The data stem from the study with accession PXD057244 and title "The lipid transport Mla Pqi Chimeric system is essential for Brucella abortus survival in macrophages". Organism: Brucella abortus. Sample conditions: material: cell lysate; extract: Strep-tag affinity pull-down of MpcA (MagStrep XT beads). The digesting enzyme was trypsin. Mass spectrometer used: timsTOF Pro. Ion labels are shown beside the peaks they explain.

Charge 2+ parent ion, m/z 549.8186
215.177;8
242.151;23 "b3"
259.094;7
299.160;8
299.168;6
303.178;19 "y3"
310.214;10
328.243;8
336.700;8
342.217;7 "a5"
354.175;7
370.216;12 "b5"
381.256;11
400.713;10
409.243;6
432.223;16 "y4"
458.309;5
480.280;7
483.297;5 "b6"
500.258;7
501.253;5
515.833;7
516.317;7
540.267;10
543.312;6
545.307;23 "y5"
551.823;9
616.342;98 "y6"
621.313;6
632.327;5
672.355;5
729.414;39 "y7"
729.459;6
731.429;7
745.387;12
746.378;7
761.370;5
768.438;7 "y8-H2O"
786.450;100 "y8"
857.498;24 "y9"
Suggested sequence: AGLAGIAIEAGR
Chance of being right: 99%
Competing matches: none
Modifications: none
Formula: C47H83N15O15
Calculated monoisotopic mass: 1097.6193 Da
Error: +3.0 ppm
Share of listed intensity explained: 65%
Backbone bonds with an ion: 7 of 11
Protein: Phosphatidate cytidyltransferase (BruAb1_1156, Q57CY9)
Location: 257-268
Taxon: Brucella abortus
Stretches of unproven order: A1-L3, A10-R12